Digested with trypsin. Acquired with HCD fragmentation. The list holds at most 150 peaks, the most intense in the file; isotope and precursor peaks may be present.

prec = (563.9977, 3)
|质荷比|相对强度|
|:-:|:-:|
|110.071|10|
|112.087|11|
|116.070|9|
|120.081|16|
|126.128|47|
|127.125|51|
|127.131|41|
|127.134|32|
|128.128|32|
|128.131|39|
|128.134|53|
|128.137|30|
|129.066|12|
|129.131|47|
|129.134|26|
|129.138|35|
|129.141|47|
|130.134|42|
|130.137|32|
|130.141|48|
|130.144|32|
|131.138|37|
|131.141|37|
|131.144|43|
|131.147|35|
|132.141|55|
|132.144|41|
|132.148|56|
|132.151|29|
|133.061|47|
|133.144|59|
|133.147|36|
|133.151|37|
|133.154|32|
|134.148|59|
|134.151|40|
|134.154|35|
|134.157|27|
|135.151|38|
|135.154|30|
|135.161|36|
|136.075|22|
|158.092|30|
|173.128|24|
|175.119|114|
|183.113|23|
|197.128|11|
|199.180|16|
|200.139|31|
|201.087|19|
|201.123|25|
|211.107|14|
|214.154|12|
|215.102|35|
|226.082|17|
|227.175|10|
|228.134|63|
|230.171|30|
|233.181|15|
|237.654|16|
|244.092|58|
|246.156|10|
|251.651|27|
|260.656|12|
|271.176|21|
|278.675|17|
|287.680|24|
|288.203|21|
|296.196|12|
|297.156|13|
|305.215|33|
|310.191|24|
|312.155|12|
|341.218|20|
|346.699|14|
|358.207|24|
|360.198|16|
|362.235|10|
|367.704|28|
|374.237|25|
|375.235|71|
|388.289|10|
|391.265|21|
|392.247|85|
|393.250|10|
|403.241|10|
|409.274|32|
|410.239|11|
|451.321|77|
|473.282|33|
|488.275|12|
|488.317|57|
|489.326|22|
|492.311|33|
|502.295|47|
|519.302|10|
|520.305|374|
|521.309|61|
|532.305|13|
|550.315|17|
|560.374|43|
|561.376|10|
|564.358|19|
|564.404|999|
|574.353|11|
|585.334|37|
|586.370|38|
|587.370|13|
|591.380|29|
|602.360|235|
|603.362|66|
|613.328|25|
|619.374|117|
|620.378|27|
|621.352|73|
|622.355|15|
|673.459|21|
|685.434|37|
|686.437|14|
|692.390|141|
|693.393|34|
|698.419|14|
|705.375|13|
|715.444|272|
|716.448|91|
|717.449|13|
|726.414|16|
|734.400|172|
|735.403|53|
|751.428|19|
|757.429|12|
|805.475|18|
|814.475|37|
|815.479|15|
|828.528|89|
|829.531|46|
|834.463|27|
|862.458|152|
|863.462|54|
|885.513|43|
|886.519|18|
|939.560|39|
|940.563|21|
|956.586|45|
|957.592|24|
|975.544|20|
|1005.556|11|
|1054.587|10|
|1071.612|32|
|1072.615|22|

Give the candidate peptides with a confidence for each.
{"[TMTpro]-SQVDQLLNISLR": "confident, 99%"}

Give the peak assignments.
y1 at 175.119 | y2 at 288.203 | y3 at 375.235 | y4 at 488.317 | y5 at 602.360 | y6 at 715.444 | y7 at 828.528 | y8 at 956.586 | y9 at 1071.612 | b1 at 392.247 | b2 at 520.305 | b3 at 619.374 | b4 at 734.400 | b5 at 862.458 | b6 at 975.544 | y1-NH3 at 158.092 | y2-NH3 at 271.176 | y3-NH3 at 358.207 | y5-NH3 at 585.334 | y6-NH3 at 698.419 | y8-NH3 at 939.560 | y9-NH3 at 1054.587 | b2-H2O at 502.295 | a2 at 492.311 | a3 at 591.380 | a5 at 834.463 | internal IS-CO at 173.128 | internal IS-H2O at 183.113 | internal LL-CO at 199.180 | internal QV-CO at 200.139 | internal IS at 201.123 | internal VD at 215.102 | internal LL at 227.175 | internal QV at 228.134 | internal DQ at 244.092 | internal LLN at 341.218 | imm(R-NH3) at 112.087 | whole tag at 305.215 | reporter at 126.128 | reporter at 127.125 | reporter at 127.131 | reporter at 127.134 | reporter at 128.128 | reporter at 128.131 | reporter at 128.134 | reporter at 128.137 | reporter at 129.131 | reporter at 129.134 | reporter at 129.138 | reporter at 129.141 | reporter at 130.134 | reporter at 130.137 | reporter at 130.141 | reporter at 130.144 | reporter at 131.138 | reporter at 131.141 | reporter at 131.144 | reporter at 131.147 | reporter at 132.141 | reporter at 132.144 | reporter at 132.148 | reporter at 132.151 | reporter at 133.144 | reporter at 133.147 | reporter at 133.151 | reporter at 133.154 | reporter at 134.148 | reporter at 134.151 | reporter at 134.154 | reporter at 134.157 | reporter at 135.151 | reporter at 135.154 | reporter at 135.161 | b1 isotope at 393.250 | b2 isotope at 521.309 | y5 isotope at 603.362 | b3 isotope at 620.378 | y6 isotope at 716.448 | y6 2nd isotope at 717.449 | b4 isotope at 735.403 | y7 isotope at 829.531 | b5 isotope at 863.462 | y8-NH3 isotope at 940.563 | y8 isotope at 957.592 | y9 isotope at 1072.615

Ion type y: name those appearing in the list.
y1, y2, y3, y4, y5, y6, y7, y8 and y9.